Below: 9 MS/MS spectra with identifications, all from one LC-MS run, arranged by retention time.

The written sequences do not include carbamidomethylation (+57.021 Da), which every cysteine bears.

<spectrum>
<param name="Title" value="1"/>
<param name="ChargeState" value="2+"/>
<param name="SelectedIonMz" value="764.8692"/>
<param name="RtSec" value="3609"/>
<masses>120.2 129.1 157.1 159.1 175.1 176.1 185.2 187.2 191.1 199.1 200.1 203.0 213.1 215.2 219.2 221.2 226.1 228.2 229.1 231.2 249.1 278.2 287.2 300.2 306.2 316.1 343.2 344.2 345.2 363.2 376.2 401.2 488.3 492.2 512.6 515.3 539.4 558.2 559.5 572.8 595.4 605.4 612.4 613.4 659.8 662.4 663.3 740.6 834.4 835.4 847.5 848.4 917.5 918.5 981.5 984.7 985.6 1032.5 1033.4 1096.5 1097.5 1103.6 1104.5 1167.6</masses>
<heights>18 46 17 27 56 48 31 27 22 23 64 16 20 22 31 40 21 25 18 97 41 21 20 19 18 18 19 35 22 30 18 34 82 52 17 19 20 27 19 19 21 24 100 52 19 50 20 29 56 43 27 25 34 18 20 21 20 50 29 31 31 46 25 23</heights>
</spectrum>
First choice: FTLADM(ox)ATGLETSR
Est. probability: 99%
Bonds covered: 10 of 13 | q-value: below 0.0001 | Species: Mycolicibacterium smegmatis | Measured neutral mass: 1527.724 Da
Ions assigned: y1-H2O = 157.1, y1 = 175.1, a2 = 221.2, b2-H2O = 231.2, b2 = 249.1, b3-H2O = 344.2, y3 = 363.2, y4 = 492.2, y5 = 605.4, y6 = 662.4, y6 iso1 = 663.3, y8 = 834.4, y9 = 981.5, y10 = 1096.5, y11 = 1167.6

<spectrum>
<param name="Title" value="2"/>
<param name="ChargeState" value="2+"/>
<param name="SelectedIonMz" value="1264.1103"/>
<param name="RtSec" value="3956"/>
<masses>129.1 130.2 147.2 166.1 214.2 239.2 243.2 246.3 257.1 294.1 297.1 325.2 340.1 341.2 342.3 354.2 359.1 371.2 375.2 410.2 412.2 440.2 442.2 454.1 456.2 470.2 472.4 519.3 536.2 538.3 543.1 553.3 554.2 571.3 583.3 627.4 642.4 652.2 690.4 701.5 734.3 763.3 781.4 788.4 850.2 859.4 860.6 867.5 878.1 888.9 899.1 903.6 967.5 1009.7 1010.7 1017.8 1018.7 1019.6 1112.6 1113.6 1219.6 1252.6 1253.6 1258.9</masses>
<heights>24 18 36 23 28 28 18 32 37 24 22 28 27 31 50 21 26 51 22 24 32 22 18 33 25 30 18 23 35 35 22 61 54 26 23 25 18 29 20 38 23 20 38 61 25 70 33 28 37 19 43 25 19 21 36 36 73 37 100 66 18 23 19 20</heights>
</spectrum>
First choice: VNQQTVQLNADGM(ox)PGVASYYEVK
Est. probability: 99%
Bonds covered: 12 of 22 | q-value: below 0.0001 | Species: Mycolicibacterium smegmatis | Measured neutral mass: 2526.206 Da
Ions assigned: y1-H2O = 129.1, y1 = 147.2, b2 = 214.2, y2 = 246.3, b3-NH3 = 325.2, b3 = 342.3, y3 = 375.2, a4 = 442.2, b4 = 470.2, y4 = 538.3, b5-H2O = 553.3, b5 = 571.3, a6 = 642.4, y5 = 701.5, b7-NH3 = 781.4, y6 = 788.4, y7 = 859.4, y7 iso1 = 860.6, y10 = 1112.6, y10 iso1 = 1113.6

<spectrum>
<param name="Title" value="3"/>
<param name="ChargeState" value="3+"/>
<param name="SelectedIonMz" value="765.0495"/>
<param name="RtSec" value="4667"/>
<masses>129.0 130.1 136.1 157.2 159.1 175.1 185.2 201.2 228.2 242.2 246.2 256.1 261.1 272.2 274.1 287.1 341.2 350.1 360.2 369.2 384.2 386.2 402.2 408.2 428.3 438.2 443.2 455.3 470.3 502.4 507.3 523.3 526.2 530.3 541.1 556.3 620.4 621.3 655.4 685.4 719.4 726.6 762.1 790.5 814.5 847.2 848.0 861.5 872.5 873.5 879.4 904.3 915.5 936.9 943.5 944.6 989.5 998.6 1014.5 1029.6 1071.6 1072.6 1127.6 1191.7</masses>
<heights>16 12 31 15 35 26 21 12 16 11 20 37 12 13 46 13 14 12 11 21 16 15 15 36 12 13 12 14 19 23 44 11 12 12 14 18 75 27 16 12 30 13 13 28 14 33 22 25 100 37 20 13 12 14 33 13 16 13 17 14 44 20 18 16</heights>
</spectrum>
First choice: DGTITAGSASQISDGAAAVIVM(ox)NK
Est. probability: 90%
Bonds covered: 9 of 23 | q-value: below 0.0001 | Species: Mycolicibacterium smegmatis | Measured neutral mass: 2292.127 Da
Ions assigned: a3 = 246.2, b3-H2O = 256.1, y2 = 261.1, b3 = 274.1, y6(2+) = 360.2, b4-H2O = 369.2, y3 = 408.2, b5-H2O = 470.3, y4 = 507.3, y5 = 620.4, y5 iso1 = 621.3, b8-H2O = 685.4, y6 = 719.4, y7 = 790.5, y8 = 861.5, y9-NH3 = 915.5, b21(2+) = 943.5, y10 or b11 = 989.5, y12 = 1191.7

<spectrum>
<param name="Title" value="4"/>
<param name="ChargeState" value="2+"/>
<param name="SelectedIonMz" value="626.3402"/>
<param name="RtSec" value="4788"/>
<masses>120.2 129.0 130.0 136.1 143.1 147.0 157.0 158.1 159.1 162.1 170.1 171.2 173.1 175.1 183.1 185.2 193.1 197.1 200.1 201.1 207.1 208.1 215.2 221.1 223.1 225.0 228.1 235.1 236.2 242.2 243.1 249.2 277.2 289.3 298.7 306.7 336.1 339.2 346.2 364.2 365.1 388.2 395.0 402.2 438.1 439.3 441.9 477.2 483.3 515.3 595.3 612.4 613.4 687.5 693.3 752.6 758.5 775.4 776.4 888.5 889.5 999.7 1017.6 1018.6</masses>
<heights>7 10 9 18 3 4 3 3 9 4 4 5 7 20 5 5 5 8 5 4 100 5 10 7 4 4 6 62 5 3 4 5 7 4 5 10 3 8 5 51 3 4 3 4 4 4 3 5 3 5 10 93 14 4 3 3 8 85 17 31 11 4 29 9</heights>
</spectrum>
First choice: SFEIYPLQVR
Est. probability: 99%
Bonds covered: 7 of 9 | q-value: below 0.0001 | Species: Mycolicibacterium smegmatis | Measured neutral mass: 1250.666 Da
Ions assigned: Imm-F = 120.2, Imm-Y = 136.1, y1-NH3 = 158.1, y1 = 175.1, a2 = 207.1, b2 = 235.1, y5(2+) = 306.7, a3 = 336.1, b3-H2O = 346.2, b3 = 364.2, b3 iso1 = 365.1, y6(2+) = 388.2, y3 = 402.2, b4 = 477.2, y4 = 515.3, y5-NH3 = 595.3, y5 = 612.4, y5 iso1 = 613.4, y6-NH3 = 758.5, y6 = 775.4, y6 iso1 = 776.4, y7 = 888.5, y7 iso1 = 889.5, y8 = 1017.6, y8 iso1 = 1018.6

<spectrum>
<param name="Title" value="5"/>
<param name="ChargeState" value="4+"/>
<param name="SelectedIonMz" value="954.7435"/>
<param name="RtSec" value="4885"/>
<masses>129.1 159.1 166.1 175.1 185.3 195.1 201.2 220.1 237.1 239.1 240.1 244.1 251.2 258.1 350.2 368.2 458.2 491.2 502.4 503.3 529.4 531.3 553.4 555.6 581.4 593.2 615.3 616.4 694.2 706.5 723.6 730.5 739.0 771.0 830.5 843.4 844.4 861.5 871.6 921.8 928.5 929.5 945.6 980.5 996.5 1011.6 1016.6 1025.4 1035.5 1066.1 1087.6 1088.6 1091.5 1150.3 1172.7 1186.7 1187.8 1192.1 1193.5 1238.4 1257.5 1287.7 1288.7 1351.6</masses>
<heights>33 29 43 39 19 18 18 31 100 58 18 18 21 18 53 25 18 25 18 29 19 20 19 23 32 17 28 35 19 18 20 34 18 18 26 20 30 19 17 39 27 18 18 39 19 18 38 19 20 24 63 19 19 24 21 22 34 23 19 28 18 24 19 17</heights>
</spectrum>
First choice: THENVIGSHQDGDRIVLELDDGKTVAADTLLVATGR
Est. probability: 90%
Bonds covered: 14 of 35 | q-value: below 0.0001 | Species: Mycolicibacterium smegmatis | Measured neutral mass: 3814.945 Da
Ions assigned: y1 = 175.1, b2 = 239.1, b3-H2O = 350.2, b3 = 368.2, y5 = 503.3, b5 = 581.4, y6 = 616.4, b6 = 694.2, y8 = 830.5, y9-NH3 = 928.5, y9-NH3 iso1 = 929.5, y9 = 945.6, b28(3+) = 996.5, y10 = 1016.6, y11 = 1087.6, y11 iso1 = 1088.6, y33(3+) = 1150.3, b21(2+) = 1172.7, y12 = 1186.7, b22-H2O(2+) = 1192.1, y34(3+) = 1193.5, b12-H2O = 1257.5, y13 = 1287.7, y13 iso1 = 1288.7

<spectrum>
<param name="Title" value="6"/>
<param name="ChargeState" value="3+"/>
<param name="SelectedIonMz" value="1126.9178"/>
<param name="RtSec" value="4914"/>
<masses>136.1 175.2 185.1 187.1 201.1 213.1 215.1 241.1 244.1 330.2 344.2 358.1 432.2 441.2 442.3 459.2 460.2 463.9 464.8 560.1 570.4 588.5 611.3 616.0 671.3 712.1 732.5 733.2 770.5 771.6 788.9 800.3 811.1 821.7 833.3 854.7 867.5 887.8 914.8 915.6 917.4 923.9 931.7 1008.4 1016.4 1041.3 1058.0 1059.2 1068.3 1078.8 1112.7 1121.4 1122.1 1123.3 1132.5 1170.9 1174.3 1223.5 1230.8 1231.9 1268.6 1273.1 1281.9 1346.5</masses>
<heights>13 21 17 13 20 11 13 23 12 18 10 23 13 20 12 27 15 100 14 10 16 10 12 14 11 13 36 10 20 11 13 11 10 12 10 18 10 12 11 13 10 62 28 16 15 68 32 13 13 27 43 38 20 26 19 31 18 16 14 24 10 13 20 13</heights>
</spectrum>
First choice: (ac)-TDVTETEVVTESAEPREPVIIDRPIQTVGR
Est. probability: 90%
Bonds covered: 13 of 29 | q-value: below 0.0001 | Species: Mycolicibacterium smegmatis | Measured neutral mass: 3377.732 Da
Ions assigned: y1 = 175.2, y2-NH3 = 215.1, b2-H2O = 241.1, a3 = 330.2, b3 = 358.1, y4 = 432.2, b4-H2O = 441.2, b4 = 459.2, y8(2+) = 463.9, b6-H2O = 671.3, y19(3+) = 712.1, y13(2+) = 732.5, y7 = 770.5, y7 iso1 = 771.6, b7-H2O = 800.3, y22(3+) = 821.7, y23(3+) = 854.7, b8 = 917.4, y16(2+) = 923.9, b9 = 1016.4, y9 or y28(3+) = 1041.3, y19-H2O(2+) = 1058.0, b20(2+) = 1112.7, y22(2+) = 1231.9

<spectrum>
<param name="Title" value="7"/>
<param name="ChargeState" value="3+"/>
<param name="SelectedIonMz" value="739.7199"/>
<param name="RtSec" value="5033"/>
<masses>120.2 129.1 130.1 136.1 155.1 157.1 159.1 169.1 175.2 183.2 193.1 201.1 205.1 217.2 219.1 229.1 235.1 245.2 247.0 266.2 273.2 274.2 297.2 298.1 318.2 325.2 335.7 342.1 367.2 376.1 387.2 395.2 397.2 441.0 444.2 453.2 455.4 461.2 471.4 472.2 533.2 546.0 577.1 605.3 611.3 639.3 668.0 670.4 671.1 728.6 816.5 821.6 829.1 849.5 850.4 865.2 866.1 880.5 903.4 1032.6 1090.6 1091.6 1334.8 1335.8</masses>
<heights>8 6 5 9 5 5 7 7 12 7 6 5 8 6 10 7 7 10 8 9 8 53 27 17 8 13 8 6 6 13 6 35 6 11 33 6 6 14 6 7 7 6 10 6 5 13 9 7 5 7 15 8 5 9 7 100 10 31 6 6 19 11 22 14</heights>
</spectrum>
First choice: FGNGLPPAEPFPLPIHSGDVR
Est. probability: 99%
Bonds covered: 11 of 20 | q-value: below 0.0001 | Species: Mycolicibacterium smegmatis | Measured neutral mass: 2216.138 Da
Ions assigned: y1-H2O = 157.1, y1 = 175.2, b2 = 205.1, b5(2+) = 245.2, y2 = 274.2, y6(2+) = 335.7, b4 = 376.1, y8(2+) = 441.0, a5 = 461.2, b5-NH3 = 472.2, y5 = 533.2, y10(2+) = 546.0, y16(3+) = 577.1, y12(2+) = 668.0, y6 = 670.4, y15(2+) = 816.5, y16(2+) = 865.2, y8 = 880.5, y10 = 1090.6, y10 iso1 = 1091.6, y12 = 1334.8, y12 iso1 = 1335.8

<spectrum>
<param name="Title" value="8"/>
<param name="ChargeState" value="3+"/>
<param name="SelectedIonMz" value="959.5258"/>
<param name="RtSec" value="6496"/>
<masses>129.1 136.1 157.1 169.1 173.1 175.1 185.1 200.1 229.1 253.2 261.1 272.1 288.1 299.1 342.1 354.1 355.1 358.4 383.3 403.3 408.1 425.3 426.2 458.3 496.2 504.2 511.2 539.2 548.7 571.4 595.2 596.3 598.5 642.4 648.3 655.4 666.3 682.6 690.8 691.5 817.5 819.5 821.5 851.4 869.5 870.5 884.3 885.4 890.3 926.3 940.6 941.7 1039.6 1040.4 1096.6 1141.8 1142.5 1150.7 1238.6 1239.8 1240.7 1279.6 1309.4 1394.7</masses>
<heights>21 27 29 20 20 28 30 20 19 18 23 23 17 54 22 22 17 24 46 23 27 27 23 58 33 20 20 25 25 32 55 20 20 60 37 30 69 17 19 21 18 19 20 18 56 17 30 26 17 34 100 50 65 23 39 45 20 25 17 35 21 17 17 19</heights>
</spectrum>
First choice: ESHAAVAPYLGVNAADAVTVAQVAIGLLR
Est. probability: 99%
Bonds covered: 19 of 28 | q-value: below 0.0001 | Species: Mycolicibacterium smegmatis | Measured neutral mass: 2875.556 Da
Ions assigned: Imm-Y = 136.1, y1-H2O = 157.1, y1 = 175.1, y2 = 288.1, b3 = 354.1, y3-H2O = 383.3, b4 = 425.3, y4 = 458.3, b5 = 496.2, b11(2+) = 548.7, y5 = 571.4, b6 = 595.2, b6 iso1 = 596.3, b12(2+) = 598.5, y6 = 642.4, b7-H2O = 648.3, b13(2+) = 655.4, b7 = 666.3, b14(2+) = 690.8, b17(2+) = 819.5, y8 = 869.5, y8 iso1 = 870.5, b9 = 926.3, y9 = 940.6, y9 iso1 = 941.7, y10 or b10 = 1039.6, b11 = 1096.6, y23(2+) = 1141.8, b26(2+) = 1238.6, y12 = 1239.8, y12 iso1 = 1240.7

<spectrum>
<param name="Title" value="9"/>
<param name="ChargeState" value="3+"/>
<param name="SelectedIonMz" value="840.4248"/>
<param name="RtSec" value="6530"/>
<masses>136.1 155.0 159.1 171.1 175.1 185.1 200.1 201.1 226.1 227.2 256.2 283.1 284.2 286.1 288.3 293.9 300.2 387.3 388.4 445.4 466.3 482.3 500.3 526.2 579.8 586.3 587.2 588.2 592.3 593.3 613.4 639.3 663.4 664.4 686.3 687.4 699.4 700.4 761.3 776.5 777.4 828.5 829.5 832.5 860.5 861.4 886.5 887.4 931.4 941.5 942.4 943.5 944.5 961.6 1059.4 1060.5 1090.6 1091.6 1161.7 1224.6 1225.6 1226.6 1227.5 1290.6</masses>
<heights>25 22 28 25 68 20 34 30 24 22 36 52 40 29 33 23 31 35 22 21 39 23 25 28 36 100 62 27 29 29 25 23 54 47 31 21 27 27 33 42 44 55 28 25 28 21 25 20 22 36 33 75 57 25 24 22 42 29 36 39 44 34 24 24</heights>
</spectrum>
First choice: AVEM(ox)EGGAVAQVAEAFGAEWLVIR
Est. probability: 99%
Bonds covered: 18 of 23 | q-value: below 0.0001 | Species: Mycolicibacterium smegmatis | Measured neutral mass: 2518.253 Da
Ions assigned: Imm-W = 159.1, b2 = 171.1, y1 = 175.1, y2 = 288.3, b3 = 300.2, y3 = 387.3, y4-H2O = 482.3, y4 = 500.3, b12(2+) = 579.8, y5 = 686.3, b8 = 761.3, b9 = 860.5, y7 = 886.5, b10 = 931.4, y8 = 943.5, y8 iso1 = 944.5, b11 = 1059.4, y9 = 1090.6, y9 iso1 = 1091.6, y10 = 1161.7, y23(2+) = 1224.6, y11 = 1290.6

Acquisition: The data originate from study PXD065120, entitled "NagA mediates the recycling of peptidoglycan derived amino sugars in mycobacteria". Species: Mycolicibacterium smegmatis. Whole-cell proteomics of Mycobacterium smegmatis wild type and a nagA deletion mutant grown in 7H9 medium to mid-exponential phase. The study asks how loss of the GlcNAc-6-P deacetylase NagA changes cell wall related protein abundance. Recorded for this sample: material: whole cells; medium: Middlebrook 7H9; time: mid-exponential phase (OD600 0.8); genotype: nagA deletion mutant. Proteolytic enzyme: trypsin. Acquisition was done on Orbitrap Fusion. MS2 resolution: low (0.5 m/z tolerance).